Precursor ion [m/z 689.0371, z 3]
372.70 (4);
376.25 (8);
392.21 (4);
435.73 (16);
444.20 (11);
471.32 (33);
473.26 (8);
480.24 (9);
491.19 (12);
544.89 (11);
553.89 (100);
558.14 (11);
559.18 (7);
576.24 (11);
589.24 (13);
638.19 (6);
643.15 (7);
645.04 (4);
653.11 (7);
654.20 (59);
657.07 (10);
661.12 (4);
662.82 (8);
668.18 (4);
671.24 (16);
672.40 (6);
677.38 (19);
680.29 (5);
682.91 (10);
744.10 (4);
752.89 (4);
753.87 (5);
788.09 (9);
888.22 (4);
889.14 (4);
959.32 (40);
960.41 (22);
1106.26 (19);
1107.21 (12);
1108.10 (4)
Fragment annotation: y1 = 376.25; y2 = 491.19; y3 = 638.19; y7 = 1106.26; y7++ = 553.89; y8++ = 589.24; y10++ = 661.12; b4 = 643.15; b5 = 744.10; b7 = 888.22; b8 = 959.32; b8++ = 480.24; b11++ = 657.07; b13++ = 788.09; b7-H2O++ = 435.73; b8-H2O++ = 471.32; p-H2O+++ = 682.91; b8 iso1 = 960.41; y7 iso1 = 1107.21
First choice: [+229.1629]-SNVLTGSAPQQDFDK[+229.1629]
Confidence: secure
Elemental formula: C84[13C]8H147N21[15N]2O30; Theoretical neutral mass: 2064.0893 Da; Intensity explained: 62%; Cleavages seen: 8 of 14; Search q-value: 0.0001; Order not shown by the fragments: S1-L4, G6-S7, P9-Q11

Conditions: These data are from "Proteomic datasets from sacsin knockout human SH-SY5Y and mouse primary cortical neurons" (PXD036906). The sample is from Mus musculus. Peptides were produced with trypsin as the protease. Fragmentation mode: CID. MS2 resolution: low (0.5 m/z tolerance).